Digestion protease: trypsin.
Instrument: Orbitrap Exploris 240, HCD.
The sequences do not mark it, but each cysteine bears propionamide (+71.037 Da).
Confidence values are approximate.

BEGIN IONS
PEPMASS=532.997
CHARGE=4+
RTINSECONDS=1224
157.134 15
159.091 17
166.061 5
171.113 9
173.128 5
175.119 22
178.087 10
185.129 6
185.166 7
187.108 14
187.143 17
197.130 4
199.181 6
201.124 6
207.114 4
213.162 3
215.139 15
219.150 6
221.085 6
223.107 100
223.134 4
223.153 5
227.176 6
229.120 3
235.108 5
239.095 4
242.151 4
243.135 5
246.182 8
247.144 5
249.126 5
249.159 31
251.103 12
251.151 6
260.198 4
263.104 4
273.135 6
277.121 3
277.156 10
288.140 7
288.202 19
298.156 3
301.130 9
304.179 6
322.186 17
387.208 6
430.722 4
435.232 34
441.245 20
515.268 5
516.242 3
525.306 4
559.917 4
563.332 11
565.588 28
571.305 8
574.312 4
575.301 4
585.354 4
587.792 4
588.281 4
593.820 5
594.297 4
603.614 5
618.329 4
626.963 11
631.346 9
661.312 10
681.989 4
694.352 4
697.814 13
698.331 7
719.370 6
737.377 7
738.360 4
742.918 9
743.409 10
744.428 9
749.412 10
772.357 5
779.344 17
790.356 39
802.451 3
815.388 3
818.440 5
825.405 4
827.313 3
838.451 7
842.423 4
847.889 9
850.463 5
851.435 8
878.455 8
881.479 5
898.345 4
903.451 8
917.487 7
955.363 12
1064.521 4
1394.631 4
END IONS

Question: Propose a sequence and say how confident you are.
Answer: SYAIHYSDQGEEWKPYR
Conf.: confident

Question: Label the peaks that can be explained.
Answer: [(159.091, "imm W"), (175.119, "y1"), (223.107, "a2"), (251.103, "b2"), (322.186, "AIH internal"), (430.722, "y6-H2O^2"), (435.232, "b4"), (563.332, "y4"), (565.588, "b14^3"), (575.301, "WKPY internal"), (587.792, "y9-H2O^2"), (588.281, "y9-NH3^2"), (626.963, "y15^3"), (697.814, "y11^2"), (749.412, "y5"), (779.344, "y12^2"), (847.889, "b14^2"), (878.455, "y6"), (1064.521, "y8"), (1394.631, "y11")]

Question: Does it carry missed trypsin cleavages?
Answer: None were missed.